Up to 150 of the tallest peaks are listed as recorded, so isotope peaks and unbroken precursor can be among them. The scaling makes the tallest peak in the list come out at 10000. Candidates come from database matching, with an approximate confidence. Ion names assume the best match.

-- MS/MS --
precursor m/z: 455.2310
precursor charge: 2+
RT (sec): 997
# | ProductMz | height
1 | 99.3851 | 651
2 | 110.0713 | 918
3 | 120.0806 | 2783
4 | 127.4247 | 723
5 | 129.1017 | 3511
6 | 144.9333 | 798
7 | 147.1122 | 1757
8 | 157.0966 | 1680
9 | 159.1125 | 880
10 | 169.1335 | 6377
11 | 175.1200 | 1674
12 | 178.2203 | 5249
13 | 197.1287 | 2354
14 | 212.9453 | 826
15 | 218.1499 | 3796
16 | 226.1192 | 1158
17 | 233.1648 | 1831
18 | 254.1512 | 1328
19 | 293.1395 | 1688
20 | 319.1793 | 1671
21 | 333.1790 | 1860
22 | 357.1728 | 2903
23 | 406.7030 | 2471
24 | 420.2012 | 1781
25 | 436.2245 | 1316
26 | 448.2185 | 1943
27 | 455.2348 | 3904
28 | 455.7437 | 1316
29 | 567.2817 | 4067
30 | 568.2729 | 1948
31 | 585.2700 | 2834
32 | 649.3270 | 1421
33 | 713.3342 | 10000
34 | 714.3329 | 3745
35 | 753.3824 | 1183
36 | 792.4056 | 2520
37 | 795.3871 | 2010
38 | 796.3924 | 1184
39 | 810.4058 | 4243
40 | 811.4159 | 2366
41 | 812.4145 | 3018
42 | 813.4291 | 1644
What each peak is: 175.12: y1+; 319.18: y3+; 448.22: y4+; 585.27: y5+; 293.14: y5++; 713.33: y7+; 357.17: y7++; 812.41: y8+; 406.70: y8++; 197.13: b2+; 254.15: b3+; 795.39: y8-NH3+; 169.13: a2+; 455.23: parent++; 129.10: int(VG-CO); 157.10: int(VG); 110.07: H immonium; 714.33: y7+ iso1; 796.39: y8-NH3+ iso1
ID: PVGAHESGR (prob. 99%)
Mods: none
Calculated monoisotopic mass: 908.4464 Da
Precursor mass error: +1.1 ppm
Bonds covered: 7 of 8
Protein: Uncharacterized protein (I4F81_002140, A0ACC3BNJ6)
Neutral mass: 908.447 Da
Residues the ladder does not order: S7-G8

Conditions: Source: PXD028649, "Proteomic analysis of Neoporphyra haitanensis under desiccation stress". The sample originates from Pyropia haitanensis. Conditions of this sample: material: thalli; treatment: desiccation to 5% relative water content. Cleavage enzyme: trypsin. Note that the data were acquired on Orbitrap Fusion Lumos with HCD fragmentation.